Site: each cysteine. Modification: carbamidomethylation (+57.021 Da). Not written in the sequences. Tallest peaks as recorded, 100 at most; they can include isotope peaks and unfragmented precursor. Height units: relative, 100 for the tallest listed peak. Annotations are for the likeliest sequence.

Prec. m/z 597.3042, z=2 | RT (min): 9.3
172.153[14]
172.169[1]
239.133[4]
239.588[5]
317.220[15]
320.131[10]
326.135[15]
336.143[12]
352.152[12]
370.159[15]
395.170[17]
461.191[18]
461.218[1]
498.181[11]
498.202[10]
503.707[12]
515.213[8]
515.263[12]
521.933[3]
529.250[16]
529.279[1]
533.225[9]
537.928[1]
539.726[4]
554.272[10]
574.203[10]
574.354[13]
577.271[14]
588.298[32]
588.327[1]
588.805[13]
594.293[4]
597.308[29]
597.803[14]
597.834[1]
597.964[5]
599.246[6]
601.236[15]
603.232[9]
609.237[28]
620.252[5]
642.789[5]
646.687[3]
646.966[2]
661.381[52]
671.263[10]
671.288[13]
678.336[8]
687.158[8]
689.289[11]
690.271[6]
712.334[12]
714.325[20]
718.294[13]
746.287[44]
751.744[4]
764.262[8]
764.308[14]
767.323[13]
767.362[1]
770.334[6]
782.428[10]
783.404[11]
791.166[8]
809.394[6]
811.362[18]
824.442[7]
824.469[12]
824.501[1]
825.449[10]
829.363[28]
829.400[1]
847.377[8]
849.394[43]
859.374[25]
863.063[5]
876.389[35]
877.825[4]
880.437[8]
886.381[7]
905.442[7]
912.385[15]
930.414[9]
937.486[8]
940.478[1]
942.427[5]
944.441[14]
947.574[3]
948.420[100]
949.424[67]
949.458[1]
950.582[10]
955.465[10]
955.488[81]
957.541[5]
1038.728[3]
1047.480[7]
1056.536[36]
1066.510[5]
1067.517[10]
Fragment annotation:
317.220 → y3 +AVK
574.354 → y6 +SGI
661.381 → y7 +S
824.442 → y8 +Y
955.488 → y9 +M
1056.536 → y10 +T
370.159 → b3 +HTM
533.225 → b4 +Y
620.252 → b5 +S
764.308 → b7 +SG
948.420 → b9 +IA
1047.480 → b10 +V
937.486 → y9-H2O
515.213 → b4-H2O
746.287 → b7-H2O
859.374 → b8-H2O
930.414 → b9-H2O
588.298 → prec-H2O^2
588.805 → prec-H2O^2 13C
949.424 → b9 13C
Top candidate: HTMYSSGIAVK
Reliability: high
PTMs: none
Chemical formula: C52H84N14O16S
Calculated mass: 1192.5910 Da
Precursor mass error: +2.3 ppm
Order not fixed by the main ion series: S6-G7

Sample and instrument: Recorded for this sample: organism: Vibrio parahaemolyticus; strain: RIMD2210633. Digestion: trypsin.